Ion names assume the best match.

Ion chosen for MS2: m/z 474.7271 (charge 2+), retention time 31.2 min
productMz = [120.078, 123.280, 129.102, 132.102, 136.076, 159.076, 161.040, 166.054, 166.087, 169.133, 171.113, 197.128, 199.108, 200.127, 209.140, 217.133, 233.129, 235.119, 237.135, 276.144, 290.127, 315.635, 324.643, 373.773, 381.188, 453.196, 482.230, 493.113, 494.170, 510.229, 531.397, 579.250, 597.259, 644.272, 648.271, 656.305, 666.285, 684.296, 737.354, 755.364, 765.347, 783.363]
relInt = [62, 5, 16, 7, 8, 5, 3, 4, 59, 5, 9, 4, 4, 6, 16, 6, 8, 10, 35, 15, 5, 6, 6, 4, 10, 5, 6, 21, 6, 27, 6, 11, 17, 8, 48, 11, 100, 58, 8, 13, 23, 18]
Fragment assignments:
- y1 +F, 166.087
- b2 +HV, 237.135
- b4 +SG, 381.188
- b5 +E, 510.229
- b6 +S, 597.259
- b7 +S, 684.296
- b8 +V, 783.363
- b6-H2O, 579.250
- b6-H2O++, 290.127
- b7-H2O, 666.285
- b8-H2O, 765.347
- a2, 209.140
- a8, 755.364
Peptide call: HVSGESSVF
Confidence: 0.99
PTMs: none | Molecular formula: C41H61N11O15 | Theoretical neutral mass: 947.4349 Da | Precursor error: +5.0 ppm | Matched intensity: 56% | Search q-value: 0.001 | Neutral mass: 947.440 Da

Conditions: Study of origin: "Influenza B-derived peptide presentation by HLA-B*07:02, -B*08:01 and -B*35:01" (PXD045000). The sample was prepared from Homo sapiens. Conditions of this sample: strain: C1R.B*35:01; material: B-lymphoblastoid cells; genotype: transfected with HLA-B*35:01; treatment: uninfected; extract: HLA class I peptides immunopurified with W6/32 antibody; fraction: pool 4. Undigested sample; no protease applied. Recorded on Q Exactive.